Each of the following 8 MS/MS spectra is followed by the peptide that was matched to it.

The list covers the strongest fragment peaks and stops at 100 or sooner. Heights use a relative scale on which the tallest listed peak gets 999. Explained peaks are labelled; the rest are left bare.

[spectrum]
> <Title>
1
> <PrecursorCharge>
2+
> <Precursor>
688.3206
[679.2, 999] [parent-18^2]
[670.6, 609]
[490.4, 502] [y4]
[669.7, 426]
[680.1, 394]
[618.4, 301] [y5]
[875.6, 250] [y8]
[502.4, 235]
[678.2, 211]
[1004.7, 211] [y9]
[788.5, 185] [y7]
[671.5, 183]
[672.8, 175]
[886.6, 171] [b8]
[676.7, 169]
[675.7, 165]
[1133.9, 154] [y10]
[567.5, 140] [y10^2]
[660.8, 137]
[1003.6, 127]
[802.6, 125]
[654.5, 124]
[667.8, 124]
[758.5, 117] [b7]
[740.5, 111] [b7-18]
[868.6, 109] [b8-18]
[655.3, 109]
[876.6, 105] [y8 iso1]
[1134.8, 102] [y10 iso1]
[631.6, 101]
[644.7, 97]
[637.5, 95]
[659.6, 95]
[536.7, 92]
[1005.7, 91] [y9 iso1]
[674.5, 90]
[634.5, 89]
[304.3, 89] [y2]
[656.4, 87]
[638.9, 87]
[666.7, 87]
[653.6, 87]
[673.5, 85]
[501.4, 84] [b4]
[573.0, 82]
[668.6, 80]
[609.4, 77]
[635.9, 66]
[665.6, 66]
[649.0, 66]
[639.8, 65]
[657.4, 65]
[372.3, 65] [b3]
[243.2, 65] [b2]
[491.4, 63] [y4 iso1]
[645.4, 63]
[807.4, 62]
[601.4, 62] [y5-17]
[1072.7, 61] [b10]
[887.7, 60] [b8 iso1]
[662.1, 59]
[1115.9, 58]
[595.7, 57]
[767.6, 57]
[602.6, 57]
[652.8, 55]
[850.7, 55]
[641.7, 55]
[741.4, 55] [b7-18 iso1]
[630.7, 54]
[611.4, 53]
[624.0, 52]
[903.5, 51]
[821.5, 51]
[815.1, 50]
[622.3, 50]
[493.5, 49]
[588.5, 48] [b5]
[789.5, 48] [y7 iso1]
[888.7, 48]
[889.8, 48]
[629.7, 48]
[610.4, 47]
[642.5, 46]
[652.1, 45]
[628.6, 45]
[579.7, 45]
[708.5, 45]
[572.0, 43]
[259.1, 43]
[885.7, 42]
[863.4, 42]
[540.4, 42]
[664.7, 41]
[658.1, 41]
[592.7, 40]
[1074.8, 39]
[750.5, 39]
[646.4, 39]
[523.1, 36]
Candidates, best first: {"LEEESVAQGEER": 0.99}
Protein's organism: Selaginella moellendorffii

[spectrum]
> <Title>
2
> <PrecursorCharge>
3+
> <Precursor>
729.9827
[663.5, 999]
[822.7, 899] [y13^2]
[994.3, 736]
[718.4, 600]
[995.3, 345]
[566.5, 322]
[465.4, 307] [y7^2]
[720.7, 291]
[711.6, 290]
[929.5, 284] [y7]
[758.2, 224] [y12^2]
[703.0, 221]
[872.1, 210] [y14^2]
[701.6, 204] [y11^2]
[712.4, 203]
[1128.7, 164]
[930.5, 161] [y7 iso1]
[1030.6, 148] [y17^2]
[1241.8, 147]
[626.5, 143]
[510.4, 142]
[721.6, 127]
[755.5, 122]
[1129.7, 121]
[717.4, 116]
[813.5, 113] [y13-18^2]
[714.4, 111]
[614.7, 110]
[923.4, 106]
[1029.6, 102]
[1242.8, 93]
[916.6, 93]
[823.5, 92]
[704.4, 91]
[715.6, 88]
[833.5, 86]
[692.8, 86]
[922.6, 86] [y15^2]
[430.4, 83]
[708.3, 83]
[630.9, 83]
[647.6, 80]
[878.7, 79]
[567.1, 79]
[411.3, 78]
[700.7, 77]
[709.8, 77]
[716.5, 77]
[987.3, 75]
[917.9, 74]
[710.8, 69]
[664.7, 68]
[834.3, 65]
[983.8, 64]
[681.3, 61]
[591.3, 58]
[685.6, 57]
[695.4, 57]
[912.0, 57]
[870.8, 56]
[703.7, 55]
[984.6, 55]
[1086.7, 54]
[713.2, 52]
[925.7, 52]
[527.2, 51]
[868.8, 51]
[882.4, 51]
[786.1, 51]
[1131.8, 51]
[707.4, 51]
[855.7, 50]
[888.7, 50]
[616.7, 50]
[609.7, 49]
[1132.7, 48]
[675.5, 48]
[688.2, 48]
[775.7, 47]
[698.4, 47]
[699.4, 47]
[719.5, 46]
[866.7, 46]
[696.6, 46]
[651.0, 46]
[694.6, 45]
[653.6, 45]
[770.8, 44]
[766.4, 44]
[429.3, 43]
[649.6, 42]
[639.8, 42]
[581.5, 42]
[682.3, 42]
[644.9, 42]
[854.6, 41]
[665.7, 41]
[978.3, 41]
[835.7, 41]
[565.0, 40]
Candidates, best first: {"QSETVELDDEIPM[Oxidation]EDEHR": 0.99}
Protein's organism: Selaginella moellendorffii

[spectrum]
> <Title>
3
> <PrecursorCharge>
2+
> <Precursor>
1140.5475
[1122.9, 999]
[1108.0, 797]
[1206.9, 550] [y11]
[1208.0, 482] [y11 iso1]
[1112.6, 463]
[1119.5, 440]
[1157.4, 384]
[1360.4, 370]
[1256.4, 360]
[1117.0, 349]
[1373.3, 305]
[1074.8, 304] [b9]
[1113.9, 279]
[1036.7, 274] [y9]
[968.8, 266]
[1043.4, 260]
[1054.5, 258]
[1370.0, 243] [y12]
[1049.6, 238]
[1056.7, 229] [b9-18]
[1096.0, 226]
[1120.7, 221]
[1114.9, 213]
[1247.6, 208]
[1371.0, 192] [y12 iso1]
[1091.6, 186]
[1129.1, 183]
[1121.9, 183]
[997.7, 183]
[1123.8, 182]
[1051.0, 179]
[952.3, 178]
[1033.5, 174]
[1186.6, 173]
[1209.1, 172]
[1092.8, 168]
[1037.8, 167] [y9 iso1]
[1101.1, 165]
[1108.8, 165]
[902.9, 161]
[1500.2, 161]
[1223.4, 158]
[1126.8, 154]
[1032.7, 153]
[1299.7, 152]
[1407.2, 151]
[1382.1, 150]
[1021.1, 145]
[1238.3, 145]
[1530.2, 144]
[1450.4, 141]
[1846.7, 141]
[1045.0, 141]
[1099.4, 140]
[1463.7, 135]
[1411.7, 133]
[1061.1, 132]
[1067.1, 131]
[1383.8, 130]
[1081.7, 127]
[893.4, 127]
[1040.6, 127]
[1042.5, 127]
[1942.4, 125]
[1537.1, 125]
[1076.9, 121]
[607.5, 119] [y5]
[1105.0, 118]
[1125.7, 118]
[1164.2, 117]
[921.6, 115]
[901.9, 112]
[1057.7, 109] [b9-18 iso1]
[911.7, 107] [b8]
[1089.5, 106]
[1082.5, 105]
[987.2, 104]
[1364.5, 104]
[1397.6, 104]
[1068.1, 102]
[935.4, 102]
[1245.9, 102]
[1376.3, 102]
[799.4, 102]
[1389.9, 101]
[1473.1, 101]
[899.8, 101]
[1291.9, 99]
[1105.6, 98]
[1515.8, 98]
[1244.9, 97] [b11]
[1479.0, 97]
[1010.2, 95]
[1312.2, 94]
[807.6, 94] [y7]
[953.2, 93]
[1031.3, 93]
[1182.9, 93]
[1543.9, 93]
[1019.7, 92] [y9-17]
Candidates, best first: {"DSLM[Oxidation]YGDLYGITQEAATIFR": 0.90}
Protein's organism: Selaginella moellendorffii

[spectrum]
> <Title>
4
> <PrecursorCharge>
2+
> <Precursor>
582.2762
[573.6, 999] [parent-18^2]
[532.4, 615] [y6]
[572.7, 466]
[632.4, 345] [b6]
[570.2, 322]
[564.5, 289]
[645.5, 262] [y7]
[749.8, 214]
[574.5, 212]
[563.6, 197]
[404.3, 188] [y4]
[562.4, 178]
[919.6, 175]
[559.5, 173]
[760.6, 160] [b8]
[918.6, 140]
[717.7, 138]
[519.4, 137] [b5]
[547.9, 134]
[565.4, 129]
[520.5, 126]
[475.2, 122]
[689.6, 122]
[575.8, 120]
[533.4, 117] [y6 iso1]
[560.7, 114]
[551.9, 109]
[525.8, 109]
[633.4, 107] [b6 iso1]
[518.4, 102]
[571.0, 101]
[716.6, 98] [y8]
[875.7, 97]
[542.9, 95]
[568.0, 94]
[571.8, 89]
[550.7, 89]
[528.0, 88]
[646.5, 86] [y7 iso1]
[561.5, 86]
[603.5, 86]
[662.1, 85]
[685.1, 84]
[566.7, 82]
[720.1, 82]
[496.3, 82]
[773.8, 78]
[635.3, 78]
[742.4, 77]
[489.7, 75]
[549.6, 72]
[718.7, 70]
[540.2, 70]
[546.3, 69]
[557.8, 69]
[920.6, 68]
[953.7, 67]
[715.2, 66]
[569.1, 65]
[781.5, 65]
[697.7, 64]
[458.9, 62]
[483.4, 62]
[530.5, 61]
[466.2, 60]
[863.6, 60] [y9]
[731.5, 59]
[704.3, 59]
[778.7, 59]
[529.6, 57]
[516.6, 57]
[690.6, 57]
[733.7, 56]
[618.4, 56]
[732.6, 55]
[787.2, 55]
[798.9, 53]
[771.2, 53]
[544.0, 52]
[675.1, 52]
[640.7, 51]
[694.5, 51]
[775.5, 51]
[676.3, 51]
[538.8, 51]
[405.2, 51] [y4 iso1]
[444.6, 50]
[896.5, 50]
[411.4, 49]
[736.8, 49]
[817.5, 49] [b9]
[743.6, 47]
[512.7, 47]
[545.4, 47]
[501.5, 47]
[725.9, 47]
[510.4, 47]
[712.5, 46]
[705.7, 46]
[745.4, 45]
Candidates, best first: {"GDQFAIGAGDGR": 0.99}

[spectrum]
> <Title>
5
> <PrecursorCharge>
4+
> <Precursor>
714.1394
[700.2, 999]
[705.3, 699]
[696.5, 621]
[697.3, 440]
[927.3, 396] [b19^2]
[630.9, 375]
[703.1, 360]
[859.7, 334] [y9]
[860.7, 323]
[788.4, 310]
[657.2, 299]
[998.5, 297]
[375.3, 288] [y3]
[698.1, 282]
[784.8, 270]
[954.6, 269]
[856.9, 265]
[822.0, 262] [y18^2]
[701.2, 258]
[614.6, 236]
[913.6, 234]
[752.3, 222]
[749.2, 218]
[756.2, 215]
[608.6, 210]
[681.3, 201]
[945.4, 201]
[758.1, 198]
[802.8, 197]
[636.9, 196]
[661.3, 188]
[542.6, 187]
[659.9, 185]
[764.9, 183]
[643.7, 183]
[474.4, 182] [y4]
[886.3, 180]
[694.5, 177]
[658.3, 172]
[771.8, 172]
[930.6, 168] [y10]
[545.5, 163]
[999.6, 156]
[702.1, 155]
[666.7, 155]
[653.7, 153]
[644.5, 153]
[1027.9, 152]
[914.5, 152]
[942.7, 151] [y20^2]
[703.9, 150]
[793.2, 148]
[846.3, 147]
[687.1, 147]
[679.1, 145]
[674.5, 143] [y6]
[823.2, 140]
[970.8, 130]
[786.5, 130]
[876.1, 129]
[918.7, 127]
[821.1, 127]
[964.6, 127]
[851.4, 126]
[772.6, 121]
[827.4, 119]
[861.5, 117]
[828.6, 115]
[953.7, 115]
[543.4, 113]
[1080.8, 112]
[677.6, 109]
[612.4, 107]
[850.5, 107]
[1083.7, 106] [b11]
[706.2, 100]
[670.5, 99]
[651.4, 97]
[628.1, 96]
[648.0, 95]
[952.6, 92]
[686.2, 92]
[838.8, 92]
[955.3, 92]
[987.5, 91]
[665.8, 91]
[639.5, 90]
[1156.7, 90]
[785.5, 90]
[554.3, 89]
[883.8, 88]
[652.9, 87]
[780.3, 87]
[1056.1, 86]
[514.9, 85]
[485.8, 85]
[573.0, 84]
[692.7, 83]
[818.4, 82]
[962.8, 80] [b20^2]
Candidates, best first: {"ILESQGEAAAIQTLAAAITAAGGAEAVSLR": 0.99}

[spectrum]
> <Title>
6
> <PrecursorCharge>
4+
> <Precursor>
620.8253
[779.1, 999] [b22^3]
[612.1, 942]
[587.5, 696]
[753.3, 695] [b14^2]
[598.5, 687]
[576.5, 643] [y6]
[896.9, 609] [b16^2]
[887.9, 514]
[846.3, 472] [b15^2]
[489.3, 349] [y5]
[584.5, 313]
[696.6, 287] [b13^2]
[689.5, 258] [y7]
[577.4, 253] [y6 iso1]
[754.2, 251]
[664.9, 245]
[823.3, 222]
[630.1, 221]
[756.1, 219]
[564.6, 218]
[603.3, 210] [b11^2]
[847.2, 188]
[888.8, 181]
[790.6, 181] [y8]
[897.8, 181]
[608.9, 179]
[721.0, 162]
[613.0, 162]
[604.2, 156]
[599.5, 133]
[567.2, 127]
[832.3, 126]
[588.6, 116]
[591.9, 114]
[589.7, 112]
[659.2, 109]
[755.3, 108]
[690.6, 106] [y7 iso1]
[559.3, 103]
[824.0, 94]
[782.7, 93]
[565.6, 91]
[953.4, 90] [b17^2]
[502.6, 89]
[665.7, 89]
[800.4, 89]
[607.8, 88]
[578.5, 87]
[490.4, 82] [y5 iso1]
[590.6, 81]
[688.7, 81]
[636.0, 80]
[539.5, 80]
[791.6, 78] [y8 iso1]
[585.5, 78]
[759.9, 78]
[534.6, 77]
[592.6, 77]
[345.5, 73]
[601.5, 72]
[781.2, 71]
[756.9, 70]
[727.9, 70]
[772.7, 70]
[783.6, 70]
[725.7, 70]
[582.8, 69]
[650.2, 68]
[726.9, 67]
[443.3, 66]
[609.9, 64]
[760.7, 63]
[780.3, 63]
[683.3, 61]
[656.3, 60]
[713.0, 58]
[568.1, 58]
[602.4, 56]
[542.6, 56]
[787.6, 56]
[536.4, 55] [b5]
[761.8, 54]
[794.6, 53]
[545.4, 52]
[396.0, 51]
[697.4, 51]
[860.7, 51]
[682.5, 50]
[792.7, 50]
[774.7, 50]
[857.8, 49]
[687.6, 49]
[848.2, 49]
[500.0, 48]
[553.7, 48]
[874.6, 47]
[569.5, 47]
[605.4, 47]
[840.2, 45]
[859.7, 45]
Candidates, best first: {"VVSLHGDRPDESVLWTLSADVGK": 0.99}

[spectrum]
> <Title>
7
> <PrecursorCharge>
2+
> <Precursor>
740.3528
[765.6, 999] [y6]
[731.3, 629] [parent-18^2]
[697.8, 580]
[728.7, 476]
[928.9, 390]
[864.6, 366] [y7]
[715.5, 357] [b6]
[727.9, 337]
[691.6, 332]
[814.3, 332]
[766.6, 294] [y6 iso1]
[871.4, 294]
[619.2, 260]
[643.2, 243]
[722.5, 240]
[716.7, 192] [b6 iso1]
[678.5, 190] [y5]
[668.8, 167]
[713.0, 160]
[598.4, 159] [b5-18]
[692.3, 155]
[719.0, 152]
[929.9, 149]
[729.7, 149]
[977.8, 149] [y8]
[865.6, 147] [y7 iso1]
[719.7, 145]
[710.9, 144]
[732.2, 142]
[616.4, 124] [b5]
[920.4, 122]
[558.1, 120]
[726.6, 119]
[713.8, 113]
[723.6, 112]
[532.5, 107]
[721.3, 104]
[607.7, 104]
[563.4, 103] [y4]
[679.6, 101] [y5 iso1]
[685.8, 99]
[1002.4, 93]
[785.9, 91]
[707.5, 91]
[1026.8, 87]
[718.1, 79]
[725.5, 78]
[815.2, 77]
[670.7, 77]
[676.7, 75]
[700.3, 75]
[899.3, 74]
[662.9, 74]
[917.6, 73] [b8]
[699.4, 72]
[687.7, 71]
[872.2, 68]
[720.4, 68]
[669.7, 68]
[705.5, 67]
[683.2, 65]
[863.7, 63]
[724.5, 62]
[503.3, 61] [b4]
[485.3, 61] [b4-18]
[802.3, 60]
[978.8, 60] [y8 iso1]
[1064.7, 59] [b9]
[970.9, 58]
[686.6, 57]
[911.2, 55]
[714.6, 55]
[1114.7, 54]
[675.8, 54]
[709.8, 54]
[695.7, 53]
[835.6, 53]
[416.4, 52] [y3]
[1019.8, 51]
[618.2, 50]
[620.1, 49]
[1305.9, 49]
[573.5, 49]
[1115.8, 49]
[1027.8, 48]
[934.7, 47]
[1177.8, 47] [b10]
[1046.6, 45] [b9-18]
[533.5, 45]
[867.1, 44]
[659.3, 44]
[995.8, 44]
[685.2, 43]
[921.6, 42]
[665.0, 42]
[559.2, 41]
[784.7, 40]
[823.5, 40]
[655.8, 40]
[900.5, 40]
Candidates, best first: {"EDEELVSDFIQR": 0.99}

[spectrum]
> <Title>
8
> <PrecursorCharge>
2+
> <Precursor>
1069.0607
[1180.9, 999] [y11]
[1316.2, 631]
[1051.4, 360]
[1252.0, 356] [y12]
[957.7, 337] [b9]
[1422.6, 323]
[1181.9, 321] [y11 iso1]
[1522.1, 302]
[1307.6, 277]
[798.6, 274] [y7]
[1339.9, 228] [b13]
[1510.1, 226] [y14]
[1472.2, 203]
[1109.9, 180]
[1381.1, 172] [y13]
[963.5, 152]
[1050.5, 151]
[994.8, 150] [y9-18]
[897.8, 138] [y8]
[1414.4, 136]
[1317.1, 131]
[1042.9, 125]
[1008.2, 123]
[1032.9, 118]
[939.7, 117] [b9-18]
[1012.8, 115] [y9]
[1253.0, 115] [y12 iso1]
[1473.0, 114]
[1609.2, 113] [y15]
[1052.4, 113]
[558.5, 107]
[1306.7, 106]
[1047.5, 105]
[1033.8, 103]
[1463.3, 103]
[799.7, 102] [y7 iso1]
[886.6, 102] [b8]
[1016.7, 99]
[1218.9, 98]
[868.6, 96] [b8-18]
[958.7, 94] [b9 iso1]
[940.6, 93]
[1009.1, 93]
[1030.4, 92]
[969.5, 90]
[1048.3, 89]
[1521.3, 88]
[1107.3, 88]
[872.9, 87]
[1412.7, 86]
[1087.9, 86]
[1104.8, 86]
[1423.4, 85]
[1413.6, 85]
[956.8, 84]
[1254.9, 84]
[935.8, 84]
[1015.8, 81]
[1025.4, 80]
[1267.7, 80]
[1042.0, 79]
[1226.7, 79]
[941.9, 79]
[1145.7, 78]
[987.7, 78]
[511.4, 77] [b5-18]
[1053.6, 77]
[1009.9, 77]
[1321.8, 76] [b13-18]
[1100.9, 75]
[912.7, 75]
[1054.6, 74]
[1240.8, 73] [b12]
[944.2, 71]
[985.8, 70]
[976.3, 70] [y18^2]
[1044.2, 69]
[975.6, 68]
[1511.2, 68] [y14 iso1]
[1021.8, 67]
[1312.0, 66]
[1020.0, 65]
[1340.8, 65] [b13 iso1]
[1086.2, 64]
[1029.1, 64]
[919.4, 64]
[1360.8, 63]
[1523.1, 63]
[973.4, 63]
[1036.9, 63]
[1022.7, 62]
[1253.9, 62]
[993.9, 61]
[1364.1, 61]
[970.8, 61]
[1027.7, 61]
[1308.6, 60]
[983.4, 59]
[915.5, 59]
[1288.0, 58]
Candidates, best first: {"EGDNIVEEAPADVPSLLQLK": 0.99}

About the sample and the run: The biological source of the sample is Selaginella moellendorffii. Sample conditions: run type: fraction series; material: green tissue; extract: native protein extract, size exclusion chromatography; fraction: SEC fraction 05. The digest was prepared with trypsin. The mass spectrometer was Orbitrap Fusion Lumos. The fragment scans are low resolution (about ±0.5 m/z).